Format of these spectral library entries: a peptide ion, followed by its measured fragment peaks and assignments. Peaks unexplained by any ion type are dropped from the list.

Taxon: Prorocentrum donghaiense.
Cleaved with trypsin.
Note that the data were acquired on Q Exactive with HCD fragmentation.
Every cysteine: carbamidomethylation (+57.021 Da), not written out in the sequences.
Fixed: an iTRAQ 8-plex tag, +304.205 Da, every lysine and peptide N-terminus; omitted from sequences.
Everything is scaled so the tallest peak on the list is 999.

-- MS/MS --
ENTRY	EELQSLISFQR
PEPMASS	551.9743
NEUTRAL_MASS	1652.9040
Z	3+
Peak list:
101.0711 (419) Q immonium
102.0552 (178) E immonium
112.0870 (66) R-NH3 immonium
158.0921 (108) y1-NH3
173.1283 (144) internal SL-CO
175.1188 (524) y1
201.1232 (97) internal SL
286.1502 (162) y2-NH3
303.1773 (75) y2
305.2087 (234) whole tag
434.2513 (565) b1
450.2459 (138) y3
535.2988 (169) a2
537.2769 (652) y4
563.2941 (999) b2
648.3821 (83) a3
650.3607 (570) y5
676.3773 (391) b3
763.4430 (148) y6
804.4349 (109) b4
850.4790 (317) y7
873.4559 (199) b5-H2O
891.4680 (118) b5
978.5282 (81) y8
Confidence: 99%

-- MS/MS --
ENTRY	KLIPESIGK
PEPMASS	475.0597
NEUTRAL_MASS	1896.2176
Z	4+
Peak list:
199.1076 (155) internal PE-CO
226.1607 (23) y1^2
227.1019 (276) internal PE
296.1234 (239) internal PES-H2O
305.2100 (157) whole tag
314.1345 (210) internal PES
369.2565 (694) b1^2
425.7985 (999) b2^2
451.3136 (164) y1
482.3405 (879) b3^2
508.3357 (798) y2
595.3887 (80) b5^2
621.4167 (54) y3
629.8987 (95) b6-H2O^2
638.9034 (55) b6^2
708.4446 (89) y4
737.5052 (61) b1
850.5892 (54) b2
963.6678 (56) b3
Confidence: 99%

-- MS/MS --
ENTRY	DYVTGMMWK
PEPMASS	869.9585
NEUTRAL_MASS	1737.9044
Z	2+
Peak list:
104.0533 (165) M immonium
136.0759 (131) Y immonium
159.0918 (311) W immonium
305.2093 (265) whole tag
318.1270 (30) internal MW
420.2367 (999) b1
451.3152 (598) y1
555.3052 (219) a2
583.2996 (467) b2
637.3925 (218) y2
654.3727 (186) a3
682.3708 (321) b3
765.4025 (52) b4-H2O
768.4408 (110) y3
783.4185 (52) b4
840.4337 (256) b5
943.4869 (50) a6
956.4854 (99) y5
971.4771 (307) b6
1057.5415 (98) y6
1102.5101 (211) b7
1319.6738 (31) y8
Confidence: 99%

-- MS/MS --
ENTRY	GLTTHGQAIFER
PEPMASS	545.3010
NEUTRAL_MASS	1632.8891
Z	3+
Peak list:
101.0712 (22) Q immonium
110.0714 (999) H immonium
112.0870 (40) R-NH3 immonium
158.0922 (40) y1-NH3
175.1187 (198) y1
305.2084 (73) whole tag
362.2307 (90) b1
436.2485 (17) b6^2
475.3131 (55) b2
500.2772 (55) b7^2
535.7972 (22) b8^2
576.3608 (48) b3
635.3502 (21) y5
659.3991 (41) b4-H2O
677.4058 (50) b4
820.4285 (145) y7
957.4929 (17) y8
Confidence: 99%

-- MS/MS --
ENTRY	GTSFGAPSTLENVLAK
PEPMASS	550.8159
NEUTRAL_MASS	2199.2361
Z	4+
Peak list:
102.0555 (106) E immonium
141.1025 (120) internal AP-CO
157.0969 (118) internal PS-CO
167.0814 (151) internal PS-H2O
169.0976 (48) internal AP
185.0925 (59) internal PS
187.1443 (117) internal TL-CO
215.1392 (115) internal TL
243.1341 (64) internal LE
268.1281 (444) internal PST-H2O
286.1393 (129) internal PST
305.2097 (226) whole tag
357.1770 (119) internal LEN
362.2302 (275) b1
445.2675 (159) b2-H2O
451.3145 (946) y1
463.2797 (216) b2
522.3536 (999) y2
528.2637 (177) internal PSTLE
532.2960 (442) b3-H2O
635.4350 (523) y3
642.3088 (186) internal PSTLEN
679.3659 (68) b4-H2O
697.3745 (156) b4
734.5005 (58) y4
754.3981 (800) b5
797.4374 (220) a6
825.4386 (603) b6
Confidence: 99%